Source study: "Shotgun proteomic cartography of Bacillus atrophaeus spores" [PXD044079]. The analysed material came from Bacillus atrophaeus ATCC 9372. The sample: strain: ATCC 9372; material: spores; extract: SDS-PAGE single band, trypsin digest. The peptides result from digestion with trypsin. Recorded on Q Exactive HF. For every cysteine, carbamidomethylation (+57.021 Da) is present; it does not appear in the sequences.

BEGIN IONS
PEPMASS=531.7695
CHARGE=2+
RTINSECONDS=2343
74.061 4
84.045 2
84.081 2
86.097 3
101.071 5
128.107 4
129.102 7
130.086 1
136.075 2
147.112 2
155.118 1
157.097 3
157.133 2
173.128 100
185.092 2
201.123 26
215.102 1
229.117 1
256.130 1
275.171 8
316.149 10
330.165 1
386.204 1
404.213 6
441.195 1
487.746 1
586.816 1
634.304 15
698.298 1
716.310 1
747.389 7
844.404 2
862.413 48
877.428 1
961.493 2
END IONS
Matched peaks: 147.112 y1, 275.171 y3, 404.213 y4, 634.304 y6, 747.389 y7, 862.413 y8, 201.123 b2, 316.149 b3, 129.102 y1-H2O, 130.086 y1-NH3, 386.204 y4-H2O, 844.404 y8-H2O, 74.061 a1, 173.128 a2, 215.102 int VD, 229.117 int DI, 330.165 int DIT, 84.045 imm E-H2O, 84.081 imm K-NH3, 86.097 imm L/I
Call: TVDITEEGAK
Confidence: near certain
Modifications: none | Elemental formula: C44H75N11O19 | Mass error: +0.4 ppm | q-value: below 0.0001 | Organism: Bacillus atrophaeus | Stretches of unproven order: T1-V2, T5-E6, G8-A9